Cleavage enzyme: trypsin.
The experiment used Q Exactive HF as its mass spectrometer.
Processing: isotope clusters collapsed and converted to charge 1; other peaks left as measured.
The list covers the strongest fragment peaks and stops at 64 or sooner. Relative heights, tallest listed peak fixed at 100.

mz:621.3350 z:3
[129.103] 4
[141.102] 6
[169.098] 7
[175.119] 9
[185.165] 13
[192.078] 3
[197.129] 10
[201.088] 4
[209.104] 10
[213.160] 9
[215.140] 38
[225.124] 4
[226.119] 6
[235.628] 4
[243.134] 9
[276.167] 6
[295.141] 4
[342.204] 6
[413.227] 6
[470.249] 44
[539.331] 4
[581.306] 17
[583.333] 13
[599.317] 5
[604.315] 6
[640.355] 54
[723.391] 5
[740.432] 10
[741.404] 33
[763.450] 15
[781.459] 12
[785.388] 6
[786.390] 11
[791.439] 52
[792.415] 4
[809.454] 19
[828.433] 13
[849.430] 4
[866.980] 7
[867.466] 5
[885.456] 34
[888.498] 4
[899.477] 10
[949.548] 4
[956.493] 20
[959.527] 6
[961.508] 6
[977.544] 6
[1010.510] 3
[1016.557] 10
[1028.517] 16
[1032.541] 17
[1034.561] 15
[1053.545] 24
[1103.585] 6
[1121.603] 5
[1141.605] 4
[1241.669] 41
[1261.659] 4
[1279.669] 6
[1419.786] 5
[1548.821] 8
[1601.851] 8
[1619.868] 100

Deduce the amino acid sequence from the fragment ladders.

In neutral form, the 3+ precursor at m/z 621.3350 has a mass of 1860.983 Da.

Take water plus a proton (19.018) as the start and read the y series from the C-terminus:
y1 175.119: +156.101 = R
y2 276.167: +101.048 = T
y3 413.227: +137.060 = H
y4 470.249: +57.022 = G
y5 583.333: +113.084 = L/I
y6 640.355: +57.022 = G
y7 741.404: +101.049 = T
y8 828.433: +87.029 = S
y9 885.456: +57.023 = G
y10 956.493: +71.037 = A
y11 1053.545: +97.052 = P
y? 1419.786: +366.241 = a gap, not read here
y? 1548.821: +129.035 = E
y? 1619.868: +71.047 = A
From the final y ion to the full peptide (MH+): 242.12 = a gap that fits E + L/I, or K + N (order open)

Starting from a proton (1.007), the b series reads from the N-terminus:
b2 243.134: +242.127 = a gap that fits E + L/I, or K + N (order open)
b? 599.317: +356.183 = a gap, not read here
b? 809.454: +210.137 = a gap that fits L/I + P (order open)
b? 977.544: +168.090 = a gap that fits A + P (order open)
b? 1034.561: +57.017 = G
b? 1121.603: +87.042 = S
b? 1279.669: +158.066 = a gap that fits A + S, or G + T (order open)

From b 599.317, y 1419.786 and the neutral mass: 156.11 = R

These steps get as far as [242.127]AER[210.137]PAGSTGLGHTR, leaving the gaps open. L = Leu or Ile.

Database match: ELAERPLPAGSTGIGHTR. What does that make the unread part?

EL accounts for the 242.127 gap (calc. 242.127).
PL accounts for the 210.137 gap (calc. 210.137).
Peptide mass: 1860.981 Da (calculated).

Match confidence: high
Fragment assignments:
1619.868 → y(16)
640.355 → y(6)
791.439 → b(7)-H2O
470.249 → y(4)
215.140 → a(2)
885.456 → y(9)
741.404 → y(7)
1053.545 → y(11)
956.493 → y(10)
809.454 → b(7)
581.306 → b(5)-H2O
1034.561 → b(10)
583.333 → y(5)
828.433 → y(8)
781.459 → a(7)
1016.557 → b(10)-H2O
175.119 → y(1)
243.134 → b(2)
1548.821 → y(15)
1601.851 → y(16)-H2O
866.980 → y(17)²⁺
169.098 → internal PA
413.227 → y(3)
1103.585 → b(11)-H2O
1279.669 → b(13)
226.119 → internal PAG
959.527 → b(9)-H2O
276.167 → y(2)
977.544 → b(9)
141.102 → internal PA-CO
1419.786 → y(14)
723.391 → y(7)-H2O
599.317 → b(5)
1121.603 → b(11)
949.548 → a(9)
235.628 → y(4)²⁺
201.088 → internal AE
225.124 → b(2)-H2O
1261.659 → b(13)-H2O
888.498 → b(8)-H2O